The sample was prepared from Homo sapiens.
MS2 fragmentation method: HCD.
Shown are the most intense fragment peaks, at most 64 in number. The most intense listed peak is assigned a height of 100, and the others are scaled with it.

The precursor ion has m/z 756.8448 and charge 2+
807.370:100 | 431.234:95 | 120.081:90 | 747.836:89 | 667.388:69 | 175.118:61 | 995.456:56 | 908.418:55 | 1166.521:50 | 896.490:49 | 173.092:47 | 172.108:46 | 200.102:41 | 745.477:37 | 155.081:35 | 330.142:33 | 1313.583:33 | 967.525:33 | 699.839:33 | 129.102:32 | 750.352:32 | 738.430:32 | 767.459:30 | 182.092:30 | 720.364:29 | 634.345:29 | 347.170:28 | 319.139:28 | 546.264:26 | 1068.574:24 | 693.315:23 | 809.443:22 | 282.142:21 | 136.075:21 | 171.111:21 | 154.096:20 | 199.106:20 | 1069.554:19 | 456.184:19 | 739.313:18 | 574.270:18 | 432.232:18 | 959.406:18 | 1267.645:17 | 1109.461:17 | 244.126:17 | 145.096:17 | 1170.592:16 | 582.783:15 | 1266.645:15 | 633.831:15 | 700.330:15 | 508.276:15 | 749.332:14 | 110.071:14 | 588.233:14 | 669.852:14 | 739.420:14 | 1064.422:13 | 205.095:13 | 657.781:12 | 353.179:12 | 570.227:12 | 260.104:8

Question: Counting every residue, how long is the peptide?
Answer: Number of residues: 15.

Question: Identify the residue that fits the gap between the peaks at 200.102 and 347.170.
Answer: Gap 147.068: phenylalanine (F), residue mass 147.068.

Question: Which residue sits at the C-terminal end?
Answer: Arginine, written R.

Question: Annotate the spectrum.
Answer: 120.081 immonium F, 172.108 a2+, 175.118 y1+, 182.092 b2-H2O+, 200.102 b2+, 205.095 internal FG, 319.139 internal FGN, 330.142 b3-NH3+, 347.170 b3+, 431.234 y4+, 546.264 y5+, 747.836 precursor-H2O++, 750.352 y7+, 807.370 y8+, 908.418 y9+, 995.456 y10+, 1166.521 y12+, 1313.583 y13+

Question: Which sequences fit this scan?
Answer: {"QAFGNSTGGFDGQAR": "confident"}

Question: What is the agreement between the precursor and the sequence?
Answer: The m/z calculates to 756.8449, so the error is -0.2 ppm.

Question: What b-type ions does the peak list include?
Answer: b2 and b3.

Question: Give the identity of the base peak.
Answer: m/z 807.370 is identified as y8+, representing the last 8 residues (GGFDGQAR), charge 1+.

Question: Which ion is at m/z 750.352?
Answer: The ion y7+ accounts for m/z 750.352: the last 7 residues (GFDGQAR), charge 1+.